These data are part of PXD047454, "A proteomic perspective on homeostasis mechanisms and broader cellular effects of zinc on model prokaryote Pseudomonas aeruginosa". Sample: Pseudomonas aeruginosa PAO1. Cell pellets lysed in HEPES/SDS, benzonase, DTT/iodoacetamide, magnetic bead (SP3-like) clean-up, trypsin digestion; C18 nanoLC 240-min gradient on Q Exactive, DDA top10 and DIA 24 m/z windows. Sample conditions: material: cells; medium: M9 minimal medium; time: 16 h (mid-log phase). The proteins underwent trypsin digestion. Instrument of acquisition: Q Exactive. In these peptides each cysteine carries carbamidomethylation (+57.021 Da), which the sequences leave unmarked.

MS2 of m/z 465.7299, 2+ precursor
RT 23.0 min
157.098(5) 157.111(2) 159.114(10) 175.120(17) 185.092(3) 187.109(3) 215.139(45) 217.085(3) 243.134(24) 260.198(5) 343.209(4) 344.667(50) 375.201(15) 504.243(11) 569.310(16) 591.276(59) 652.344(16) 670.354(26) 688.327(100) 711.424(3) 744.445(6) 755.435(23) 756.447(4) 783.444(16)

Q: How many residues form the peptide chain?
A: Its length is 8 residues.

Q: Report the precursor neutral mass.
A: 929.445 Da = 2 × (m/z − 1.00728).

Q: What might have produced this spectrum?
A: IEPSEAER (99%)

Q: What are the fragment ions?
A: y1 (175.120); y3 (375.201); y4 (504.243); y5 (591.276); y6 (688.327); y6²⁺ (344.667); b2 (243.134); y1-H2O (157.111); a2 (215.139); int(PS-CO) (157.098); int(PS) (185.092); int(SE) (217.085)

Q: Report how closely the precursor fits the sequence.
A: Against the calculated m/z of 465.7300, the error is -0.2 ppm.